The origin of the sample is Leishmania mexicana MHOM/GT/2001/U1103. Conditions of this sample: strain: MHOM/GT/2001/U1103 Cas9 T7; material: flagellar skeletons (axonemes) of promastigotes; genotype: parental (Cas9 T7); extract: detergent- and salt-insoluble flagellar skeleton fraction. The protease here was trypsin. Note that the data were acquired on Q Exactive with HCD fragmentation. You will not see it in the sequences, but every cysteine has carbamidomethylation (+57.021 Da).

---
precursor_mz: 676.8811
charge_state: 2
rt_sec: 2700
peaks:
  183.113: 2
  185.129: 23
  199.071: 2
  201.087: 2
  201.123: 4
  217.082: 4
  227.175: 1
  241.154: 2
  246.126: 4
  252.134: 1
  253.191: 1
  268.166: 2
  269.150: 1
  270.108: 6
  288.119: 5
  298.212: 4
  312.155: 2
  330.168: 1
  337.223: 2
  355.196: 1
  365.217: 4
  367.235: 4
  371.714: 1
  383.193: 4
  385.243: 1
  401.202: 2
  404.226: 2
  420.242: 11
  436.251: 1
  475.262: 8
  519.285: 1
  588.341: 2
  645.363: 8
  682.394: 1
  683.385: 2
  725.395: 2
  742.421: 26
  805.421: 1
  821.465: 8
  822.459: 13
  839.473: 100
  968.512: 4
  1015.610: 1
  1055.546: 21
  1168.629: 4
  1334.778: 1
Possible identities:
  ALLSEPPGIATQR, probability 99%
Monoisotopic mass: 1351.7460 Da; Error: +1.2 ppm; Matched intensity: 83%; Bond coverage: 9 of 12; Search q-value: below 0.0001; Source protein: GTP-binding protein (LMXM_08_29_2200, E9ALK3); Residues: 642-654; Organism: Leishmania mexicana; Neutral mass: 1351.748 Da; Order taken from the database: A1-L2, T11-R13
Annotation:
183.11: LS-H2O internal
185.13: b2
199.07: SE-H2O internal
201.12: LS internal
217.08: SE internal
227.18: LL internal
252.13: PPG internal
268.17: PGI internal
298.21: b3
312.16: LSE-H2O internal
330.17: LSE internal
365.22: PPGI internal
367.24: b4-H2O
371.71: y7²⁺
385.24: b4
404.23: y3
420.24: y8²⁺
436.25: PPGIA internal
475.26: y4
588.34: y5
645.36: y6
725.40: y7-NH3
742.42: y7
821.47: y8-H2O
839.47: y8
968.51: y9
1055.55: y10
1168.63: y11